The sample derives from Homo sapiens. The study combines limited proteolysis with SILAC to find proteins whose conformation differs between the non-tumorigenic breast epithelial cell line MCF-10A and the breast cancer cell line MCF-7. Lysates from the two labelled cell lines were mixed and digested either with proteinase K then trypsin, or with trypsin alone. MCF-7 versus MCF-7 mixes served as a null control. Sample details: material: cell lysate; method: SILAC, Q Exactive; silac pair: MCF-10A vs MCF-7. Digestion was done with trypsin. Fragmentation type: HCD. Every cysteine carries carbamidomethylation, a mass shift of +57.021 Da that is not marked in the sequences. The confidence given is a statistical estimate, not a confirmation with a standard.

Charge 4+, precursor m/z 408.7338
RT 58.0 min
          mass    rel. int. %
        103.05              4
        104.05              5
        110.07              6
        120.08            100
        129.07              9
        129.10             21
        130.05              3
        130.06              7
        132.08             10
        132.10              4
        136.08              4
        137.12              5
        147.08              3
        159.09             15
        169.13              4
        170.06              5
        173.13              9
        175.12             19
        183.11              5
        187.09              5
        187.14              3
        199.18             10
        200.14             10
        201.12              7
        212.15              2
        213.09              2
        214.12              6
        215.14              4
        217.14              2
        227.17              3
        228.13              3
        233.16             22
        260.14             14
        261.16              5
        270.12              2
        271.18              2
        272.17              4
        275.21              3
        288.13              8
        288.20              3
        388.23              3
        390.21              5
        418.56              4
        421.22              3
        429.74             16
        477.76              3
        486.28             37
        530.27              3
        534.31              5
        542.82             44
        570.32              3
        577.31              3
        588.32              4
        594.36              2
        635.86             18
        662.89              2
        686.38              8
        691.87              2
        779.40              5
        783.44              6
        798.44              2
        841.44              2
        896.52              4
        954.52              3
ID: FLTWILNRYHIR - 99%
Chemical formula: C79H118N22O16
Precursor error: -2.2 ppm
Backbone bonds with an ion: 8 of 11
Protein: Asparagine--tRNA ligase, cytoplasmic (NARS1, O43776)
Position in protein: 523-534
Taxon: Homo sapiens
Peak assignments: 175.12 (y1), 288.20 (y2), 588.32 (y4), 429.74 (y6^2), 486.28 (y7^2), 542.82 (y8^2), 635.86 (y9^2), 686.38 (y10^2), 261.16 (b2), 271.18 (y2-NH3), 841.44 (y6-NH3), 421.22 (y6-NH3^2), 954.52 (y7-NH3), 477.76 (y7-NH3^2), 534.31 (y8-NH3^2), 530.27 (b4-H2O), 233.16 (a2), 187.14 (int. LT-CO), 199.18 (int. IL-CO), 200.14 (int. LN-CO), 215.14 (int. LT), 227.17 (int. IL), 228.13 (int. LN), 260.14 (int. TW-CO), 270.12 (int. TW-H2O), 288.13 (int. TW), 110.07 (imm H), 120.08 (imm F), 136.08 (imm Y), 159.09 (imm W)